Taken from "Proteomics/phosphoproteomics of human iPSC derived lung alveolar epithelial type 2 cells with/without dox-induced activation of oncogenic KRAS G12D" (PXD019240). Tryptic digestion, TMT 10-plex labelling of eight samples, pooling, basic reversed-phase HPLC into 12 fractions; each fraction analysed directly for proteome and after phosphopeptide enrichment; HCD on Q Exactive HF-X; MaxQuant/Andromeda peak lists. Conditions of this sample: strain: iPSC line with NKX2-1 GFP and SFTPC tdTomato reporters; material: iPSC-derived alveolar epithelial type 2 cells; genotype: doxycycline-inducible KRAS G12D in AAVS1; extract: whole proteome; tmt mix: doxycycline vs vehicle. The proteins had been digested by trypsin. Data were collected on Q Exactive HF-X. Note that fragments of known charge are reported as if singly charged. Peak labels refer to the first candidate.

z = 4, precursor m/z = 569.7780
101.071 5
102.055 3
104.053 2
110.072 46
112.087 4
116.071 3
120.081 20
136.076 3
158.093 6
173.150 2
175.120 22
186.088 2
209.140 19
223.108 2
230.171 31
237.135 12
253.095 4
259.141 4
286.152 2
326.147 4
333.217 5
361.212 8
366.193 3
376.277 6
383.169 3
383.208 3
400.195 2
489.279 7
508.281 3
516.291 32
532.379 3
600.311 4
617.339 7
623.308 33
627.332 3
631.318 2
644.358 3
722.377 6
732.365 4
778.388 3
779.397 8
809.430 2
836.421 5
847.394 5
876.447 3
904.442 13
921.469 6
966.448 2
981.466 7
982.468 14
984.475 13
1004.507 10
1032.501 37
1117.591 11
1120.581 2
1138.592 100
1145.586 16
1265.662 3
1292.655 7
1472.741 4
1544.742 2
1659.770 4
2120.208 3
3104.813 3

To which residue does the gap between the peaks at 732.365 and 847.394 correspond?
For a gap of 115.029, the match is aspartate (D), with residue mass 115.027.

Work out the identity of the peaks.
175.120 y1 +R
489.279 y5
617.339 y6 +Q
732.365 y7 +D
847.394 y8 +D
644.358 b3 +[TMT6plex]-REE
904.442 b5 +ME
1032.501 b6 +Q
1145.586 b7 +L
1292.655 b8 +F
1544.742 b10 +HD
1659.770 b11 +D
158.093 y1-NH3
259.141 y2-NH3
600.311 y6-NH3
966.448 y9-H2O
627.332 b3-NH3
876.447 a5
1004.507 a6
1117.591 a7
101.071 imm Q
102.055 imm E
104.053 imm M
110.072 imm H
112.087 imm R-NH3
120.081 imm F
230.171 cleaved tag

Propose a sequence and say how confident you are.
1) [TMT6plex]-REEMEQLFHDDQGGVTR: secure

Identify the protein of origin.
Thyroid receptor-interacting protein 11 (TRIP11, Q15643), residues 1814 to 1830.